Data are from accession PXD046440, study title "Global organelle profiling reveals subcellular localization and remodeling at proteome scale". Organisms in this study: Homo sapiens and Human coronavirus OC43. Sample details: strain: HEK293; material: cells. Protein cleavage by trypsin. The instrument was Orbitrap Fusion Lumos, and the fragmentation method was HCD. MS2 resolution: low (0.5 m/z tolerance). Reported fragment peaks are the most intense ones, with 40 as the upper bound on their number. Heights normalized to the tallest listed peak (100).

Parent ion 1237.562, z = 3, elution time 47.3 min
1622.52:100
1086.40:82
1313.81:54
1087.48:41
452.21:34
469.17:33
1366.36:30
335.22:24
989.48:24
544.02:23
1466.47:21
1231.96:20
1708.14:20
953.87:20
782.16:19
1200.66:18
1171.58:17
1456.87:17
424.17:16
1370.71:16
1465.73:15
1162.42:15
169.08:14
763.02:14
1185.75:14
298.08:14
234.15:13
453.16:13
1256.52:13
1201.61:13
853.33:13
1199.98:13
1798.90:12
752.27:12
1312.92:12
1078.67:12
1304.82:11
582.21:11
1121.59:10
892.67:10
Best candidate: PAEGNPTDQAGFSEDRDFGYSVGLNPPEEEAVTSK, probability 0.90
Modified residues: none
Monoisotopic mass: 3709.6656 Da
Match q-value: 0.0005
Neutral mass: 3709.664 Da
Stretches of unproven order: P1-A2, G4-N5, P6-D8, Q9-F12, S13-S21, E28-V32, S34-K35
Identified fragments:
1622.52:100 (unknown)
1086.40:82 (y10)
1313.81:54 (y12)
1087.48:41 (y10+i)
452.21:34 (b5-17)
469.17:33 (b5)
1366.36:30 (unknown)
335.22:24 (y3)
989.48:24 (y9)
544.02:23 (y10^2)
1466.47:21 (unknown)
1231.96:20 (prec-18^3)
1708.14:20 (unknown)
953.87:20 (y18-18^2 or y18-17^2)
782.16:19 (b8)
1200.66:18 (y11)
1171.58:17 (unknown)
1456.87:17 (unknown)
424.17:16 (unknown)
1370.71:16 (y13)
1465.73:15 (unknown)
1162.42:15 (b22-18^2 or b22-17^2)
169.08:14 (b2)
763.02:14 (unknown)
1185.75:14 (b12)
298.08:14 (b3)
234.15:13 (y2)
453.16:13 (b5-17+i)
1256.52:13 (b24^2)
1201.61:13 (y11+i)
853.33:13 (unknown)
1199.98:13 (b23^2)
1798.90:12 (unknown)
752.27:12 (unknown)
1312.92:12 (b25^2)
1078.67:12 (unknown)
1304.82:11 (unknown)
582.21:11 (unknown)
1121.59:10 (b21^2)
892.67:10 (y8)